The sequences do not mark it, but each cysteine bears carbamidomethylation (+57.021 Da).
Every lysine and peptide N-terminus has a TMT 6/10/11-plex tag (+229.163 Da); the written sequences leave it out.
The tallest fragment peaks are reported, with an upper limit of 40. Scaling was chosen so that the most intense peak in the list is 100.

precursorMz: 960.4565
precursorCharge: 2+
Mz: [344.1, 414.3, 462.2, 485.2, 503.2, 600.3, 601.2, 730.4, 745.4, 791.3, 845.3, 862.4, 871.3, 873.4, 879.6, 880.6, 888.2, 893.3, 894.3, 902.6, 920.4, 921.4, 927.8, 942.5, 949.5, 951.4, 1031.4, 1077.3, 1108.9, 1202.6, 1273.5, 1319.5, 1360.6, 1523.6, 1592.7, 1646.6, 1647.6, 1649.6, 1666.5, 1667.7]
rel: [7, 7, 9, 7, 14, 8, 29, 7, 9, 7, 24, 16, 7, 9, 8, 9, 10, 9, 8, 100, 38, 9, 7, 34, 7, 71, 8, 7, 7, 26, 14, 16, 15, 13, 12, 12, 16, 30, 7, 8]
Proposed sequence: S[Phospho]YSAGNASQLEQLSR
Posterior probability: 95%
Chemical formula: C74[13C]4H128N22[15N]O31P
Monoisotopic mass: 1918.8989 Da
Precursor mass error: -0.2 ppm
Explained intensity: 46%
Backbone bonds with an ion: 8 of 14
Protein match: KN motif and ankyrin repeat domain-containing protein 1 (KANK1, Q14678)
Protein positions: 323-337
Organism: Homo sapiens
Fragment ions: y4 = 503.2 | y6 = 745.4 | y7 = 873.4 | y9 = 1031.4 | y11 = 1202.6 | y12 = 1273.5 | y13 = 1360.6 | y14 = 1523.6 | y4-H2O = 485.2 | b2-H3PO4 = 462.2 | b6-H3PO4 = 791.3 | b6-H2O = 871.3 | b7-H3PO4 = 862.4 | b8-H3PO4 = 949.5 | b9-H3PO4 = 1077.3 | b11-H3PO4 = 1319.5 | b14-H3PO4 = 1647.6 | b7-H2O or y8-H2O = 942.5 | precursor-H2O++ = 951.4

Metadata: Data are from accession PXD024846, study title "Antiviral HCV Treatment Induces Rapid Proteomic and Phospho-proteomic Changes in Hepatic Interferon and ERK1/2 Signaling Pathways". The sample was obtained from Homo sapiens. Sample conditions: material: liver biopsy; clinical group: chronic hepatitis C virus infection; treatment: before and after direct-acting antiviral therapy mixed in TMT plex. MS/MS acquired on Orbitrap Fusion. Low-resolution MS/MS; allow 0.5 m/z on fragment masses.